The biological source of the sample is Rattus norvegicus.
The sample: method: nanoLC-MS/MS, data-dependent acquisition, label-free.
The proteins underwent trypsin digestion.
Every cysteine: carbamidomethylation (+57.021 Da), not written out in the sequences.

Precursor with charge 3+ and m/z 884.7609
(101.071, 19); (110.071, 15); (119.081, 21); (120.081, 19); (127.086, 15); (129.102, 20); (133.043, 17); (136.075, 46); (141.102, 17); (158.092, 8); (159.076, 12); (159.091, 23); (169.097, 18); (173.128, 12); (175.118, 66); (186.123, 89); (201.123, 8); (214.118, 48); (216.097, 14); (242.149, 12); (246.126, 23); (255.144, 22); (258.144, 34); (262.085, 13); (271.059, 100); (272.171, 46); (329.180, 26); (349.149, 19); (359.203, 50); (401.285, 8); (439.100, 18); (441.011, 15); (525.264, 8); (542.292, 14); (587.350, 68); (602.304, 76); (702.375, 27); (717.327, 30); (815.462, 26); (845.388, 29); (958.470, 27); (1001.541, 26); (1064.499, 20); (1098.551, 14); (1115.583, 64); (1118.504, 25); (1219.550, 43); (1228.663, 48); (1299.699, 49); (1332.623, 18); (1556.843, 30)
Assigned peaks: 101.071 is a1+; 133.043 is imm(C(cam)); 136.075 is imm(Y); 158.092 is a2+; 159.091 is imm(W); 175.118 is y1+; 255.144 is y2-NH3+; 258.144 is internal ISG; 272.171 is y2+; 349.149 is b3+; 359.203 is y3+; 602.304 is y5+; 717.327 is y6+; 845.388 is y7+; 958.470 is y8+; 1118.504 is y9+; 1219.550 is y10+; 1332.623 is y11+
Possible peptides:
  QGYVTNTGEISGIITCLQDGWSPR 0.90
Precursor error: -1.5 ppm | Explained intensity: 39% | Bond coverage: 11 of 23 | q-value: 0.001 | Organism: Rattus norvegicus | Observed mass: 2651.261 Da | Order taken from the database: Q1-Y3, V4-I13, G20-W21